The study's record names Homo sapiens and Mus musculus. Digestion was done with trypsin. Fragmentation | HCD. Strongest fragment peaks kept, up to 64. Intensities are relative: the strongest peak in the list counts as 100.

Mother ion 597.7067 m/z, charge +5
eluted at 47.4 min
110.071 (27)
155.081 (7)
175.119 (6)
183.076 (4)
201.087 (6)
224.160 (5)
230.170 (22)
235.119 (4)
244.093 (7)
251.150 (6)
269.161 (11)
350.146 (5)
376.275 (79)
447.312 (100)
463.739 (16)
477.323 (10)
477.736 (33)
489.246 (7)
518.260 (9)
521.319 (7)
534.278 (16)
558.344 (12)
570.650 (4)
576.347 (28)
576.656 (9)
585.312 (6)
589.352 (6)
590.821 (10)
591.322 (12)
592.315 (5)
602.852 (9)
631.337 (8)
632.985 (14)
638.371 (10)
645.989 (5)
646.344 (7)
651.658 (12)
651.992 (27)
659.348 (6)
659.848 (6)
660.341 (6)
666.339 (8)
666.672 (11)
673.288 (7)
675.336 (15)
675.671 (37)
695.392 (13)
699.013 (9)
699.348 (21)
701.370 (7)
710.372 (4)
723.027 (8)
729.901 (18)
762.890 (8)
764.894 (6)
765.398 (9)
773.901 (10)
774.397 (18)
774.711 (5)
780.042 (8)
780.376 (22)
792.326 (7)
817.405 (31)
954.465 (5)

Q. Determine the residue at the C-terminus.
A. Lysine, i.e. K.

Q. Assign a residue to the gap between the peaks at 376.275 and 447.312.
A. The gap comes to 71.037. The residue that fits is alanine (A), residue mass 71.037.

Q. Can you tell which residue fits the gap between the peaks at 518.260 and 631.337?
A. Taking the difference yields 113.077, in agreement with leucine or isoleucine (L/I), residue mass 113.084.

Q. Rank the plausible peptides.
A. {"(+229.16)-GC(+57.02)ALADHLLHTQPHDGAAAGDAEAK(+229.16)": "confident, 99%"}

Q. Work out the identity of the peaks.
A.
376.275 y1
447.312 y2
224.160 y2(2+)
518.260 b3
631.337 b4
817.405 b6
954.465 b7
477.736 b7(2+)
534.278 b8(2+)
590.821 b9(2+)
659.348 b10(2+)
773.901 b12(2+)
651.658 b16(3+)
675.336 b17(3+)
699.013 b18(3+)
780.042 b21(3+)
558.344 y3-H2O
764.894 b12-H2O(2+)
183.076 int. AE-H2O
201.087 int. AE
235.119 int. PH
244.093 int. DGA
251.150 int. HL
350.146 int. PHD
110.071 immonium H
230.170 cleaved tag
591.322 b9(2+) iso1
651.992 b16(3+) iso1
659.848 b10(2+) iso1
699.348 b18(3+) iso1
765.398 b12-H2O(2+) iso1
774.397 b12(2+) iso1